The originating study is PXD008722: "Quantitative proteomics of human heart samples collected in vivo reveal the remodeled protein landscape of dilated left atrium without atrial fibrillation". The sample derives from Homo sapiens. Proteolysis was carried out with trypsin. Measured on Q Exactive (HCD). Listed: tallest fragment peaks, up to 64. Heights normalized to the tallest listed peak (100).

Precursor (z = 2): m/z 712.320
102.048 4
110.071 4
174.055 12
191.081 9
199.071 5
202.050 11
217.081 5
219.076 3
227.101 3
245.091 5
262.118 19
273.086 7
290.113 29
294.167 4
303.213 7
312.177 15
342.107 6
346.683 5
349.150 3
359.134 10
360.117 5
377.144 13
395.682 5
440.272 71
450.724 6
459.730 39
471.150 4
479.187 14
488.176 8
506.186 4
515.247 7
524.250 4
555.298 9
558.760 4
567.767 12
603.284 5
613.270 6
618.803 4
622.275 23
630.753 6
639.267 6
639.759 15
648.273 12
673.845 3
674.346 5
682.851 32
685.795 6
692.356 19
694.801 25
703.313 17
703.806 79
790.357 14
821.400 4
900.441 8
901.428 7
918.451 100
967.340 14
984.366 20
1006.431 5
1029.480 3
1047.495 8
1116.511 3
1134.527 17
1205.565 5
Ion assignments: 303.213 [y2 +RK], 440.272 [y3 +H], 555.298 [y4 +D], 692.356 [y5 +H], 346.683 [y5^2+], 821.400 [y6 +E], 918.451 [y7 +P], 459.730 [y7^2+], 1047.495 [y8 +E], 524.250 [y8^2+], 1134.527 [y9 +S], 567.767 [y9^2+], 1205.565 [y10 +A], 603.284 [y10^2+], 290.113 [b2 +W[+31.9898]A], 377.144 [b3 +S], 506.186 [b4 +E], 984.366 [b8], 639.267 [b10^2+ +HR], 674.346 [y5-H2O], 900.441 [y7-H2O], 901.428 [y7-NH3], 450.724 [y7-H2O^2+], 1029.480 [y8-H2O], 515.247 [y8-H2O^2+], 1116.511 [y9-H2O], 558.760 [y9-H2O^2+], 359.134 [b3-H2O], 488.176 [b4-H2O], 630.753 [b10-NH3^2+], 191.081 [a1], 262.118 [a2], 349.150 [a3], 703.313 [p-H2O^2+], 703.806 [p-NH3^2+], 199.071 [int SE-H2O], 217.081 [int SE], 227.101 [int EP], 294.167 [int HR], 479.187 [int PEHD], 110.071 [immonium H]
Candidate: W[+31.9898]ASEPEHDHRK (confidence 0.90)
Calculated mass: 1422.6276 Da; Bond coverage: 10 of 10; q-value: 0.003; From protein: Cytochrome c1, heme protein, mitochondrial (CYC1, P08574); Taxon: Homo sapiens; Measured neutral mass: 1422.625 Da; Stretches of unproven order: none